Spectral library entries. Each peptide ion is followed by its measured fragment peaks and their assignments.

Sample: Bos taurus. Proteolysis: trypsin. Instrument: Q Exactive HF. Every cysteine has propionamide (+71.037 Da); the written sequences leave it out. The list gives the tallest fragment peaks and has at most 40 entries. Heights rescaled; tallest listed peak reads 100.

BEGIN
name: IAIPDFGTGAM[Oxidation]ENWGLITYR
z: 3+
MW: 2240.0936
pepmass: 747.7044
# Product m/z  Rel. Int.  label
157.134  19  a2
159.092  28  immonium W
175.119  17  y1
185.092  6  int. PD-CO
185.128  66  b2
213.087  22  int. PD
226.082  4
253.191  10
272.171  9
298.212  12  b3
334.177  5
338.182  13  y2
360.155  10  int. PDF
422.205  5  y3-NH3
439.229  45  y3
500.212  6
518.225  5  int. PDFGT
544.277  4
552.314  43  y4
628.273  6
646.281  8
665.401  17  y5
681.404  23
722.418  100  y6
908.497  34  y7
922.354  6
923.495  5
931.941  5
940.447  5  y17-CH4SO++
963.936  6  y17-NH3++
972.442  8  y17++
1022.539  20  y8
1036.401  9
1054.548  5
1134.568  5
1151.585  15  y9
1234.631  5
1298.624  5  y10
1362.681  5  y12-CH4SO
1426.686  5  y12
END
Confidence: 0.99

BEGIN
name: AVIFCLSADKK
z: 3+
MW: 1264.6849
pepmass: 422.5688
# Product m/z  Rel. Int.  label
97.083  9
120.081  41  immonium F
129.102  21  y1-H2O
132.671  9
143.118  100  a2
147.058  21
147.112  17  y1
157.134  36
171.113  22  b2
185.128  18
187.145  14
212.977  20
233.165  35  int. IF-CO
261.160  13  int. IF
275.208  15  y2
326.147  14
386.191  11
390.672  10
418.219  12  y7++
491.759  21  y8++
548.303  23  y5
642.378  11
660.390  36
835.428  35  y7
982.481  16
END
Confidence: 0.99

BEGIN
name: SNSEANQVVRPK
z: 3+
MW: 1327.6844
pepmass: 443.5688
# Product m/z  Rel. Int.  label
101.071  27  immonium Q
115.051  28
120.081  38
129.066  18
129.102  61  y1-H2O
130.086  30  y1-NH3
131.118  53
141.066  20
143.082  19
147.113  72  y1
157.061  37
159.077  22
175.119  29
185.056  31  b2-NH3
185.128  20
189.086  18
202.082  53  b2
217.082  31
225.124  25
242.150  73
243.108  21
244.166  52  y2
260.197  17
297.121  21
314.144  19  int. ANQ
341.219  18
385.243  63
400.265  35  y3
425.724  19
447.766  19  y8-NH3++
456.272  52  y8++
499.335  100  y4
564.312  39  y10++
598.407  50  y5
613.336  22
626.325  31
630.355  32
644.334  36
755.370  21
941.543  19
END
Confidence: 0.99